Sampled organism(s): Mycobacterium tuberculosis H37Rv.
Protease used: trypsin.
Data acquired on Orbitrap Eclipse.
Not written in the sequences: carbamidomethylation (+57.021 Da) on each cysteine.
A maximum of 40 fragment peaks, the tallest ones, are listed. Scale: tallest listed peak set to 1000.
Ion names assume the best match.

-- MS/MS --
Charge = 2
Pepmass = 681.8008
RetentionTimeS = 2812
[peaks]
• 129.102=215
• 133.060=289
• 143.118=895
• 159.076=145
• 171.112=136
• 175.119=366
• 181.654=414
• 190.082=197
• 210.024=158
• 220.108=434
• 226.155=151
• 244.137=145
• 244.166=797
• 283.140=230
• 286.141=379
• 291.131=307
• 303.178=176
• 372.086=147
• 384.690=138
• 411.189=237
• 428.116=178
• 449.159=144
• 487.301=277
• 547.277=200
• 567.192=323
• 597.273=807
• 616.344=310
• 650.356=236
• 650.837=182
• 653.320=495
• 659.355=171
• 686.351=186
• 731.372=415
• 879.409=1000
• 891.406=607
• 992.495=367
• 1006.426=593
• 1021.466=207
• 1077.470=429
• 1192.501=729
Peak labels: 143.118: a2, 1192.501: y10, 891.406: y7, 1006.426: y8, 1077.470: y9, 731.372: y6, 286.141: b3, 175.119: y1, 616.344: y5, 487.301: y4, 303.178: y2, 171.112: b2
Sequences that fit:
* GIDADCDEALQR [very high]
Modifications: only the fixed ones | Formula: C53H87N17O23S | Theoretical neutral mass: 1361.5881 Da | Mass error: -0.8 ppm | Intensity explained: 38% | Cleavages seen: 9 of 11 | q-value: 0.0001 | Precursor neutral mass: 1361.587 Da